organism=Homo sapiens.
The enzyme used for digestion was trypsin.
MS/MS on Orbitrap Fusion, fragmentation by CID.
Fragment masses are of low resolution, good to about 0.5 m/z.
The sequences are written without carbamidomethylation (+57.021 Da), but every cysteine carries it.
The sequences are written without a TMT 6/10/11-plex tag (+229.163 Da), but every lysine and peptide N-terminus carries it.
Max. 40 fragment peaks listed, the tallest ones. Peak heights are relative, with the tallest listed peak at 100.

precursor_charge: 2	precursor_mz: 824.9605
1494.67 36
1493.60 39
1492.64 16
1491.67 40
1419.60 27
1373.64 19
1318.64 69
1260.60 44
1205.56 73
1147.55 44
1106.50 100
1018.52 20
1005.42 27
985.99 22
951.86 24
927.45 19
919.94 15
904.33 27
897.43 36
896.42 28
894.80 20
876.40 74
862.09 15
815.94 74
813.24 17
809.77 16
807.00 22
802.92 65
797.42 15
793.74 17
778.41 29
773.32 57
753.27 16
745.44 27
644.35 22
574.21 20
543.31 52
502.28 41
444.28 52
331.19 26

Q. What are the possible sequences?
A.
  TLVTEMNELLTR, 0.99

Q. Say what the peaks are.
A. 502.28 = y4+ | 876.40 = y7+ | 1005.42 = y8+ | 1106.50 = y9+ | 1205.56 = y10+ | 1318.64 = y11+ | 331.19 = b1+ | 444.28 = b2+ | 543.31 = b3+ | 644.35 = b4+ | 773.32 = b5+ | 904.33 = b6+ | 1018.52 = b7+ | 1147.55 = b8+ | 1260.60 = b9+ | 1373.64 = b10+ | 745.44 = y6+ or a5+ | 815.94 = precursor-H2O++